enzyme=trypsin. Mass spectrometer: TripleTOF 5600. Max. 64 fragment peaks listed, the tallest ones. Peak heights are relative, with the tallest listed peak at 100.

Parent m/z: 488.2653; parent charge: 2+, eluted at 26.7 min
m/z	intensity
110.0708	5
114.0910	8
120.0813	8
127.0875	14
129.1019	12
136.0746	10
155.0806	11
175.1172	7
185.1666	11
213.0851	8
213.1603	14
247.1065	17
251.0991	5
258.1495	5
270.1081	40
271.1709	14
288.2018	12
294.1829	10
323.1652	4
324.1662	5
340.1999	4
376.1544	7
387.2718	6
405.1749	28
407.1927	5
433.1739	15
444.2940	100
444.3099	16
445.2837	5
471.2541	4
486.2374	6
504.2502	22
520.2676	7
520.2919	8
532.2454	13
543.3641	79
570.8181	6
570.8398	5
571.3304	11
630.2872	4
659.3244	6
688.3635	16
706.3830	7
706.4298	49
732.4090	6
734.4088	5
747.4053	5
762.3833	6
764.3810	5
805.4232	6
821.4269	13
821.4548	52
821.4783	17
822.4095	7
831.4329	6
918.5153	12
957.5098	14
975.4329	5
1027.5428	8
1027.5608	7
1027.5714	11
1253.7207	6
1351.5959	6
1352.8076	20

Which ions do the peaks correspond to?
175.1172: y1
288.2018: y2
387.2718: y3
444.2940: y4
543.3641: y5
706.4298: y6
821.4548: y7
918.5153: y8
155.0806: b2
270.1081: b3
433.1739: b4
532.2454: b5
127.0875: a2
405.1749: a4
504.2502: a5
185.1666: VI-CO internal
213.1603: VI internal
376.1544: PDY internal
136.0746: immonium Y

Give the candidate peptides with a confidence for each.
* GPDYVGVIR: near certain, 99%